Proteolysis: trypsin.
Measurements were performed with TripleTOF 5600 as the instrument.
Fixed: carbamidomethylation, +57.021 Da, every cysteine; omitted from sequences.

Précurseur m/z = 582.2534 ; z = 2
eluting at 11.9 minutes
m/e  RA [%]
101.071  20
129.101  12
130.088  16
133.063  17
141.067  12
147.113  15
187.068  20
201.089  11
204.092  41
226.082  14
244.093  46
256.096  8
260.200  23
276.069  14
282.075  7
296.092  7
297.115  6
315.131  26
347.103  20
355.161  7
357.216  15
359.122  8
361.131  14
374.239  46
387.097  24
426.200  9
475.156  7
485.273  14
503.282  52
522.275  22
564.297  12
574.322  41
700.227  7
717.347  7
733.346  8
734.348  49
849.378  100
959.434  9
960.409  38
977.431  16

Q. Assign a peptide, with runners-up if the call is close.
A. ADQDCAENLK
ID confidence: near certain
Not ruled out: n/a

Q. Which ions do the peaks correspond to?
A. y1 at 147.113, y2 at 260.200, y3 at 374.239, y4 at 503.282, y5 at 574.322, y6 at 734.348, y7 at 849.378, y8 at 977.431, b2 at 187.068, b3 at 315.131, y1-18 at 129.101, y1-17 at 130.088, y3-17 at 357.216, y4-18 at 485.273, y8-18 at 959.434, y8-17 at 960.409, b3-18 at 297.115, int DQ at 244.093, int DCA at 347.103, int DQD at 359.122, immonium Q at 101.071

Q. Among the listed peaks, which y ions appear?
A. y1, y2, y3, y4, y5, y6, y7 and y8.

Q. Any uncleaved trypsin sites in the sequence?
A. No, none.